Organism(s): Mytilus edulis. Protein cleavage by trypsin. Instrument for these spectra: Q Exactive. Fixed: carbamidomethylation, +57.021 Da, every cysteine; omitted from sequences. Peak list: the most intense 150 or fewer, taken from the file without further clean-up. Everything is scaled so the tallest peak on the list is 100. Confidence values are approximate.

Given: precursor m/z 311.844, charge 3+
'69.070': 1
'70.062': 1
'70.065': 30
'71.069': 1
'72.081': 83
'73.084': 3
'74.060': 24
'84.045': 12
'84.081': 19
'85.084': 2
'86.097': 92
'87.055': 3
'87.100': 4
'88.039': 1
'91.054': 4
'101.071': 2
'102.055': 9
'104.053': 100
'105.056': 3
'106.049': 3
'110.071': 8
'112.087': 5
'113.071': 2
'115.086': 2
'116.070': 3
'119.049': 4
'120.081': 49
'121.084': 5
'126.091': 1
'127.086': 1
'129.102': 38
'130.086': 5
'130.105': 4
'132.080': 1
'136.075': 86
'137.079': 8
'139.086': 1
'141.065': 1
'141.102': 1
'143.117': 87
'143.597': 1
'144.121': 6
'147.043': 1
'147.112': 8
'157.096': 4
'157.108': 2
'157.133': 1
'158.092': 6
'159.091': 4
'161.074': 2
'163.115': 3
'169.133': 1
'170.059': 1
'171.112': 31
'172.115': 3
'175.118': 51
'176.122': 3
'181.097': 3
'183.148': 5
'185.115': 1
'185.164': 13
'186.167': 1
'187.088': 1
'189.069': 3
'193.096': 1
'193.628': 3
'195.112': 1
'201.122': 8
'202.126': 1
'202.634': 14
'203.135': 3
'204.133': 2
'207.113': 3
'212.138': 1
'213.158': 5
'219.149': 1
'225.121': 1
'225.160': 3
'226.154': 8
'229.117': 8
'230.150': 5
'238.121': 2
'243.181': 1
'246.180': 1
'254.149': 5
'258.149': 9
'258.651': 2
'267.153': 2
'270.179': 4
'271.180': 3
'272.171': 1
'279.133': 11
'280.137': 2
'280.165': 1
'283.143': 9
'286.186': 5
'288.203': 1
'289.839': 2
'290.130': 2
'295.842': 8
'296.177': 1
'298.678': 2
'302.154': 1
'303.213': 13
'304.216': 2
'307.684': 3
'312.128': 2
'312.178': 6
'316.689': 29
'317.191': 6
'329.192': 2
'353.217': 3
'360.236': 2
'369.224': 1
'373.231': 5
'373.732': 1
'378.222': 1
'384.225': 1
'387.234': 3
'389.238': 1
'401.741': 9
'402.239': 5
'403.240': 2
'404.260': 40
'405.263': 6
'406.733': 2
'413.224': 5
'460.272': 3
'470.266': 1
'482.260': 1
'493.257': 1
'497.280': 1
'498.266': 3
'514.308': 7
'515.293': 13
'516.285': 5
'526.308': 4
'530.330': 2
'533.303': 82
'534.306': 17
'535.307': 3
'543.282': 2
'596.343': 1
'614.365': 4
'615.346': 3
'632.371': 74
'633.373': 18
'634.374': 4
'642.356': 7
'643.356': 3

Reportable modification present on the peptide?
Nope.

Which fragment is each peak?
175.118 y1 +R | 303.213 y2 +K | 404.260 y3 +T | 202.634 y3 2+ | 533.303 y4 +E | 267.153 y4 2+ | 632.371 y5 +V | 316.689 y5 2+ | 373.231 y6 2+ +L | 401.741 y7 2+ +G | 189.069 b2 +MG | 302.154 b3 +L | 157.108 y1-H2O | 158.092 y1-NH3 | 286.186 y2-NH3 | 143.597 y2-NH3 2+ | 387.234 y3-NH3 | 193.628 y3-H2O 2+ | 515.293 y4-H2O | 258.149 y4-H2O 2+ | 614.365 y5-H2O | 615.346 y5-NH3 | 307.684 y5-H2O 2+ | 161.074 a2 | 143.117 int. GL-CO | 171.112 int. GL | 185.164 int. LV-CO | 201.122 int. VE-CO | 212.138 int. TK-H2O | 213.158 int. LV | 229.117 int. VE | 230.150 int. TK | 270.179 int. GLV | 72.081 immonium V | 74.060 immonium T | 84.045 immonium E-H2O | 84.081 immonium K-NH3 | 86.097 immonium L/I | 102.055 immonium E | 104.053 immonium M | 112.087 immonium R-NH3 | 73.084 immonium V isotope | 85.084 immonium K-NH3 isotope | 87.100 immonium L/I isotope | 105.056 immonium M isotope | 144.121 int. GL-CO isotope | 172.115 int. GL isotope | 176.122 y1 isotope | 186.167 int. LV-CO isotope | 202.126 int. VE-CO isotope | 203.135 y3 2+ isotope | 258.651 y4-H2O 2+ isotope | 304.216 y2 isotope | 317.191 y5 2+ isotope | 373.732 y6 2+ isotope | 402.239 y7 2+ isotope | 405.263 y3 isotope | 534.306 y4 isotope | 535.307 y4 2nd isotope | 633.373 y5 isotope | 634.374 y5 2nd isotope

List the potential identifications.
MGLVETKR [0.99]